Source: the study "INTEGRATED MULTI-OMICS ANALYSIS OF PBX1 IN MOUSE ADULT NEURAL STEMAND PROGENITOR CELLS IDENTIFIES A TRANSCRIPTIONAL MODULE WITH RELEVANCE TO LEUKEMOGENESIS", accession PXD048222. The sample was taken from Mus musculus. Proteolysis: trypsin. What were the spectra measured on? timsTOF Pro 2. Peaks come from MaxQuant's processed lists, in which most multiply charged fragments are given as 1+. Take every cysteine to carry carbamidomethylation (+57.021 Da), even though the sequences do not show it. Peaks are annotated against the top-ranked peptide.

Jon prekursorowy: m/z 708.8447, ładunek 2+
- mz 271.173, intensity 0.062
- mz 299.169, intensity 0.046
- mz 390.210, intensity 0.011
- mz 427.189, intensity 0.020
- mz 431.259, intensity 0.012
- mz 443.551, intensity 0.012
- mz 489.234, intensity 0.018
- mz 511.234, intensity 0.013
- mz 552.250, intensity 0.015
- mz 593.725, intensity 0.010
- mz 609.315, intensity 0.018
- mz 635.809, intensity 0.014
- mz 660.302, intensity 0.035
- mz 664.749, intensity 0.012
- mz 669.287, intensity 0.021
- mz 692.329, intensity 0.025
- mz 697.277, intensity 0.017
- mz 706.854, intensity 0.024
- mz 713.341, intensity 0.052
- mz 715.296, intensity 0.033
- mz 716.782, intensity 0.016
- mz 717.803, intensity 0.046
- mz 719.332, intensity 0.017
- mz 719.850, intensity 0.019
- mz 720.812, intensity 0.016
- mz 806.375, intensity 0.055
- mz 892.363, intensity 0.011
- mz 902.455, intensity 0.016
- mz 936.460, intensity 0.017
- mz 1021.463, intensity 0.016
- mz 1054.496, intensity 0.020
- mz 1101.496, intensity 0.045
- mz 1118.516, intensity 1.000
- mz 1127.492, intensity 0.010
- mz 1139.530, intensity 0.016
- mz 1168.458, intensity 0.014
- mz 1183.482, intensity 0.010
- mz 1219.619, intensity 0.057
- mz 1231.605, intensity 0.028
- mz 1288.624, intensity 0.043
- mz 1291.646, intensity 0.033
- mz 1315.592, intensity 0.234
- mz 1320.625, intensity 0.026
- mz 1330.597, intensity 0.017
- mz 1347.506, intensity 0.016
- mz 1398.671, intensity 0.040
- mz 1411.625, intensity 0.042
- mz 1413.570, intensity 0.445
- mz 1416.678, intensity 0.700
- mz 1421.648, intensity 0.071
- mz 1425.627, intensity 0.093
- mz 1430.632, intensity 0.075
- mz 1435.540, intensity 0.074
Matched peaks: 390.210 = y4 | 692.329 = y7 +SNT | 806.375 = y8 +N | 1021.463 = y10 +SQ | 511.234 = y10(2+) | 1118.516 = y11 +P | 1231.605 = y12 +L | 1288.624 = y13 +G | 299.169 = b4 | 1101.496 = y11-17 | 635.809 = y13-18(2+) | 1416.678 = p | 427.189 = int. PSQN
Rank 1: GAGLPSQNSNTGTGR
Estimated confidence: 99%
PTMs: none; Elemental formula: C55H93N21O23; Explained intensity: 53%; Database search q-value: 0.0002; Protein match: G patch domain-containing protein 8 (Gpatch8, A2A6A1); Residues: 1064-1078; Neutral mass: 1415.675 Da; Order taken from the database: G1-A2, S6-Q7, S9-T11, G12-R15